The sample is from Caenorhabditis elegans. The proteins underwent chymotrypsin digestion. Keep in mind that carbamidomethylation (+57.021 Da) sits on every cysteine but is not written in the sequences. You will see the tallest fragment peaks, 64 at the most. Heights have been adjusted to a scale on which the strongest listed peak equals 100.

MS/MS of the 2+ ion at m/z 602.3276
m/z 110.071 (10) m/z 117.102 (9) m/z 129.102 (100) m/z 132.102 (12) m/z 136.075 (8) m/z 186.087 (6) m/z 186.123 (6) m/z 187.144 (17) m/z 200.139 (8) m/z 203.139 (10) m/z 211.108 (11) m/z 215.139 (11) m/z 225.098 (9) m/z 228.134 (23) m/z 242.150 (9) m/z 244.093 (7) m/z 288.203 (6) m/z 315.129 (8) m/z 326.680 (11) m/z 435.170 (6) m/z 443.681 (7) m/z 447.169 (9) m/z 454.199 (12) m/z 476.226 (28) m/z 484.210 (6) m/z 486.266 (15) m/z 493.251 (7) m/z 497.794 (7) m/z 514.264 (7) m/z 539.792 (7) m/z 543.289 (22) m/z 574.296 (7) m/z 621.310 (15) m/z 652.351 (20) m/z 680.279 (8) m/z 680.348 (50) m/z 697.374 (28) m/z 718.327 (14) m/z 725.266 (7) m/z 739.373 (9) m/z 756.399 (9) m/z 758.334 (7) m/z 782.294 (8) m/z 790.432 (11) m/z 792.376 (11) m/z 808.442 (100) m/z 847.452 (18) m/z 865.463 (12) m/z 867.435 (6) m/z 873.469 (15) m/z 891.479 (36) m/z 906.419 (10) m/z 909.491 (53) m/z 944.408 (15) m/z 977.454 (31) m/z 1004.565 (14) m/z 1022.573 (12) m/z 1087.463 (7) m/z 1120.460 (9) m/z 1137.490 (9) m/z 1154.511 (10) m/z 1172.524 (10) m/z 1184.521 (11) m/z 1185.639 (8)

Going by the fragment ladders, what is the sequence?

A precursor at m/z 602.3276 with charge 2+ means a neutral mass of 1202.641 Da.

In the b series, reading runs from the N-terminus and begins at a proton (1.007):
b? 486.266: +485.259 = unidentified residues
b? 543.289: +57.023 = G
b? 680.348: +137.059 = H
b? 808.442: +128.094 = K
b? 909.491: +101.049 = T
b? 1022.573: +113.082 = L/I
The gap from the last b ion to the whole peptide (MH+, less water) is 163.06, which corresponds to Y

Combined: {485.259}GHKTLY. These steps give only the mass of each gap. L = Leu or Ile.

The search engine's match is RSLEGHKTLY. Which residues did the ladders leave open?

The gap of 485.259 is RSLE, calculated 485.260.
Calculated mass 1202.641 Da; observed 1202.641 Da.

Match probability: 99%
Marked peaks:
b4	486.266
b5	543.289
b6	680.348
b7	808.442
b8	909.491
b9	1022.573
b7-H2O	790.432
b8-H2O	891.479
b9-H2O	1004.565
a6	652.351
Imm-H	110.071
Imm-Y	136.075